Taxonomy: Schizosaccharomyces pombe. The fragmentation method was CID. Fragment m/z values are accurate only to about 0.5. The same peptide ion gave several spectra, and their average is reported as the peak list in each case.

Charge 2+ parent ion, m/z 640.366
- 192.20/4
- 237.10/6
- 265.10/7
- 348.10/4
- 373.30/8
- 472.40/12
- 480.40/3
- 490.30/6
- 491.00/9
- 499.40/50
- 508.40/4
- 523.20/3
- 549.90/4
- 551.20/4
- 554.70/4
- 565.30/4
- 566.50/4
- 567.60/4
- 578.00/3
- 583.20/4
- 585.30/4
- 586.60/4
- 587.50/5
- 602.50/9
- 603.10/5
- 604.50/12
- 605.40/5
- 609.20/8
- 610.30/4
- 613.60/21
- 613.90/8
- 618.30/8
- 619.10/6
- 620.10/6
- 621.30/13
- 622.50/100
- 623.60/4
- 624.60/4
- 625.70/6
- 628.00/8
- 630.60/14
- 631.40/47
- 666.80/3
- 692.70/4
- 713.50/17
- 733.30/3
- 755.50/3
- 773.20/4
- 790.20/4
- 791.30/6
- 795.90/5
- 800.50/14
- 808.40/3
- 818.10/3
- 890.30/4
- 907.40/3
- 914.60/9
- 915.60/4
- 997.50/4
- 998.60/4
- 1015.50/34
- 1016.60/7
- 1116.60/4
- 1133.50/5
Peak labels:
237.10  a2
265.10  b2
348.10  b3-H2O
373.30  y3
472.40  y4
499.40  y10-H2O++
508.40  y10++
585.30  y5
621.30  b6-NH3
631.40  prec-H2O++
713.50  y7
791.30  b8-NH3
800.50  y8
808.40  b8
907.40  b9
914.60  y9
915.60  y9 M+1
998.60  y10-NH3
1015.50  y10
1016.60  y10 M+1
Interpretation: YTTNSAGIVLLK - very high, 99%
Modifications: none
Molecular formula: C58H98N14O18
Theoretical neutral mass: 1278.7184 Da
Share of listed intensity explained: 43%
From protein: Aspartyl aminopeptidase 1 (ape4, O36014)